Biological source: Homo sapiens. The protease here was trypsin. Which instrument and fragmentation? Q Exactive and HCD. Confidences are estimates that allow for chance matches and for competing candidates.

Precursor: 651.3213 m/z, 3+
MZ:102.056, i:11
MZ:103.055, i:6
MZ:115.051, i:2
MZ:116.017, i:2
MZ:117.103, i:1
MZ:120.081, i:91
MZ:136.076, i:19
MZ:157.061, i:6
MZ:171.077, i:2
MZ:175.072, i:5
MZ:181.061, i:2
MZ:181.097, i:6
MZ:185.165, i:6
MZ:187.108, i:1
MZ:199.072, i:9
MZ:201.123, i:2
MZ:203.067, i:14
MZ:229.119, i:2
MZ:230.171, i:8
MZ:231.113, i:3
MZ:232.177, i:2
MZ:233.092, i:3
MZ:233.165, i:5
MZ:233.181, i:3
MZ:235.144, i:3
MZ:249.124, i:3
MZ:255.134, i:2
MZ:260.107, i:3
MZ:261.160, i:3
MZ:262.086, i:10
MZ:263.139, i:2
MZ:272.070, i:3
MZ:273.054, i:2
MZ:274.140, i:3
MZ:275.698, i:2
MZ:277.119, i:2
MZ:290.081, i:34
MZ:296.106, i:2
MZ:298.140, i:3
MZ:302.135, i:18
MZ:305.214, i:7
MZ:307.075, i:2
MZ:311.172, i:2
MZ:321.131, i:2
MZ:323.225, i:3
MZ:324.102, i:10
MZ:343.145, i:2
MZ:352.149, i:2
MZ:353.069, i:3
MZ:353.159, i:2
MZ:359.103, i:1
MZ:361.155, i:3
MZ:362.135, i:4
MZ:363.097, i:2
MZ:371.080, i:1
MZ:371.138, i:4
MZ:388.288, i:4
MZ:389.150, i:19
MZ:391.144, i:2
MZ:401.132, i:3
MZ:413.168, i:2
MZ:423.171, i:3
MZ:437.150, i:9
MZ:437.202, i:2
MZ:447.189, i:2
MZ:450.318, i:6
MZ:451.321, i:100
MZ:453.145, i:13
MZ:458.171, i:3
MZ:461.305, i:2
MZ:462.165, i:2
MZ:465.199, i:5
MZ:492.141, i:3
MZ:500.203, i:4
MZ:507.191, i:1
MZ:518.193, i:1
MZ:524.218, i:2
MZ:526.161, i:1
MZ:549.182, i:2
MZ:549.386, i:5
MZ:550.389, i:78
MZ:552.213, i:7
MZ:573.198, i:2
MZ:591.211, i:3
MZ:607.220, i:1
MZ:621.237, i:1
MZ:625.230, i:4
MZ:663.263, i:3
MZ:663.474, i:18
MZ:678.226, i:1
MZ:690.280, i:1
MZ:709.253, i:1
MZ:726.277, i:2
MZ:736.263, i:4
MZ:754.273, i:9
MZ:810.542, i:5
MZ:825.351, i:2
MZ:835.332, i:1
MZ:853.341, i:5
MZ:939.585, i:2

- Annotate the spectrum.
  [(102.056, "E immonium"), (120.081, "F immonium"), (136.076, "Y immonium"), (175.072, "a2"), (201.123, "int. EV-CO"), (203.067, "b2"), (229.119, "int. EV"), (233.165, "int. FL-CO"), (235.144, "int. VY-CO"), (249.124, "int. EF-CO"), (260.107, "int. VC[Carbamidomethyl]"), (261.160, "int. FL"), (262.086, "int. C[Carbamidomethyl]E-CO"), (263.139, "int. VY"), (272.070, "int. C[Carbamidomethyl]E-H2O"), (274.140, "a3"), (275.698, "y2++"), (277.119, "int. EF"), (290.081, "int. C[Carbamidomethyl]E"), (296.106, "int. YC[Carbamidomethyl]-CO"), (302.135, "b3"), (305.214, "whole tag"), (324.102, "int. YC[Carbamidomethyl]"), (371.138, "int. C[Carbamidomethyl]EV-H2O"), (389.150, "int. C[Carbamidomethyl]EV"), (423.171, "int. VYC[Carbamidomethyl]"), (437.150, "int. C[Carbamidomethyl]EF"), (437.202, "a4"), (447.189, "b4-H2O"), (451.321, "y1"), (453.145, "int. YC[Carbamidomethyl]E"), (465.199, "b4"), (518.193, "int. EVC[Carbamidomethyl]E"), (549.182, "int. C[Carbamidomethyl]EVC[Carbamidomethyl]"), (550.389, "y2"), (552.213, "int. VYC[Carbamidomethyl]E"), (607.220, "b5-H2O"), (625.230, "b5"), (663.474, "y3"), (726.277, "a6"), (736.263, "b6-H2O"), (754.273, "b6"), (810.542, "y4"), (825.351, "a7"), (835.332, "b7-H2O"), (853.341, "b7"), (939.585, "y5")]

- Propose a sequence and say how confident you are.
  * SDVYC[Carbamidomethyl]EVC[Carbamidomethyl]EFLVK[TMTpro]	0.99

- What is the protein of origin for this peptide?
  Prosaposin (PSAP, P07602), residues 311 to 323.